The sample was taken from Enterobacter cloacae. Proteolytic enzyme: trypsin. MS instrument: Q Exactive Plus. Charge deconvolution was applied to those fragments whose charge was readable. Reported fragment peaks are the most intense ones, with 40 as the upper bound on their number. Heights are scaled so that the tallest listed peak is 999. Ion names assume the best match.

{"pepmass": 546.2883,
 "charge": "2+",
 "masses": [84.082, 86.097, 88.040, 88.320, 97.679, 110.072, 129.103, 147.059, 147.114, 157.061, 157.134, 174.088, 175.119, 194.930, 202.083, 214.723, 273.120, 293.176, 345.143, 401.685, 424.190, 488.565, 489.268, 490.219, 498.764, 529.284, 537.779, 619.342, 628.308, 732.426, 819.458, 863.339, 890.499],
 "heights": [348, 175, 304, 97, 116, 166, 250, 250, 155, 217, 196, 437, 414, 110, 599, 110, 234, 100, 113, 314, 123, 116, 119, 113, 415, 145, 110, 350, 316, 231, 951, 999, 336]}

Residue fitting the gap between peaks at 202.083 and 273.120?
Observed difference: 71.037. Matching residue: alanine (A). Residue mass: 71.037.

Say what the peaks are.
{"y7": 819.458, "b2": 202.083, "a2": 174.088, "y5": 619.342, "Imm-K-NH3": 84.082, "y8": 890.499, "y1-H2O": 129.103, "b3": 273.120, "y6": 732.426, "Imm-L/I": 86.097, "y1": 147.114, "y9^2+": 489.268, "int SEQ": 345.143, "parent-NH3^2+": 537.779}

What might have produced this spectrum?
NSASLSEQKK (prob. 0.99)

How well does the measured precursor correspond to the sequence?
The theoretical value, m/z 546.2882, yields a relative error of +0.2 ppm.

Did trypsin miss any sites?
The peptide has 1, after K9.

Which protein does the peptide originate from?
Winged helix-turn-helix transcriptional regulator (HWQ14_17200, A0A7H8UHC0), residues 197 to 206.